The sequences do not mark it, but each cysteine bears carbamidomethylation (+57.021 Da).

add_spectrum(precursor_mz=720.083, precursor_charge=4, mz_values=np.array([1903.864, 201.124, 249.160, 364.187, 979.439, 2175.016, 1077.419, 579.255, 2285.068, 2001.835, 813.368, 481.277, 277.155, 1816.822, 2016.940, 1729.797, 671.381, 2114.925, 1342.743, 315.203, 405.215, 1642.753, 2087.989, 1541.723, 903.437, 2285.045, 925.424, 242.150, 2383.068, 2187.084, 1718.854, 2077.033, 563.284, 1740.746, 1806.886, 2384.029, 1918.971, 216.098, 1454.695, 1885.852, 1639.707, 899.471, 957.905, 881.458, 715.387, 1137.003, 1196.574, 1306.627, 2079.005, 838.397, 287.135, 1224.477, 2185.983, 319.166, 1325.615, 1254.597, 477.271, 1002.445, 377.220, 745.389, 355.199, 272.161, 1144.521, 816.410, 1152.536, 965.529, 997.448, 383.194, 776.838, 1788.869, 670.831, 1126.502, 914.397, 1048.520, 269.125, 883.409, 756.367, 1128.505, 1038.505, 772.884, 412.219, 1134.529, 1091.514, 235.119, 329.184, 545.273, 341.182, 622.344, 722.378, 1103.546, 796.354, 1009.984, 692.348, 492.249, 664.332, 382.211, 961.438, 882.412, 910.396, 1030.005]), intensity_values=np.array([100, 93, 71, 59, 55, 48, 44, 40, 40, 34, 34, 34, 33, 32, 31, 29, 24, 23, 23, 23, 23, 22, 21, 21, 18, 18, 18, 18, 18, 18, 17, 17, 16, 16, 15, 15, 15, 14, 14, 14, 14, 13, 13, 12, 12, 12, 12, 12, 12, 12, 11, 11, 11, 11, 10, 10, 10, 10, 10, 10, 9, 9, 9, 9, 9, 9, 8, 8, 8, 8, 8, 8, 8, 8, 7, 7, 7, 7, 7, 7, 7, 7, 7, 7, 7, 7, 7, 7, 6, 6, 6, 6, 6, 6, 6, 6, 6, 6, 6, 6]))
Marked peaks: 315.203 -> y3; 579.255 -> y5; 813.368 -> y7; 1077.419 -> y9; 1224.477 -> y10; 776.838 -> y13++; 1639.707 -> y14; 1740.746 -> y15; 914.397 -> y16++; 957.905 -> y17++; 2001.835 -> y18; 2114.925 -> y19; 2185.983 -> y20; 1137.003 -> y21++; 201.124 -> b2; 364.187 -> b3; 477.271 -> b4; 481.277 -> y5-H3PO4; 715.387 -> y7-H3PO4; 979.439 -> y9-H3PO4; 1126.502 -> y10-H3PO4; 1254.597 -> y11-H3PO4; 1454.695 -> y13-H3PO4; 1541.723 -> y14-H3PO4; 1642.753 -> y15-H3PO4; 1729.797 -> y16-H3PO4; 1816.822 -> y17-H3PO4; 1903.864 -> y18-H3PO4; 2016.940 -> y19-H3PO4; 2087.989 -> y20-H3PO4; 2175.016 -> y21-H3PO4; 2383.068 -> y22-H2O; 2384.029 -> y22-NH3; 745.389 -> b7-H2O; 216.098 -> int. QS; 235.119 -> int. PH; 242.150 -> int. LQ; 249.160 -> int. YL-CO; 269.125 -> int. QSA-H2O; 272.161 -> int. SAL; 277.155 -> int. YL; 287.135 -> int. QSA; 329.184 -> int. LQS; 405.215 -> int. YLQ; 492.249 -> int. YLQS
Peptide matches:
* TVYLQSALSSSTSAEKFPS(+79.97)PHPS(+79.97)PAK (secure)
Mods: phosphorylation on S19 and phosphorylation on S23; Calculated mass: 2876.3035 Da; Backbone bonds with an ion: 17 of 25; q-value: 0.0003; Protein match: Etoposide-induced protein 2.4 homolog (EI24, O14681); Location: 308-333; Taxon: Homo sapiens; Order not shown by the fragments: T1-V2, A14-K16, P18-S19, P20-H21, P22-S23, P24-K26

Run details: The sample derives from Homo sapiens. Proteolytic enzyme: trypsin. Instrument for these spectra: Q Exactive HF-X. The peak lists were processed by MaxQuant, which moves fragments of known charge to their 1+ m/z.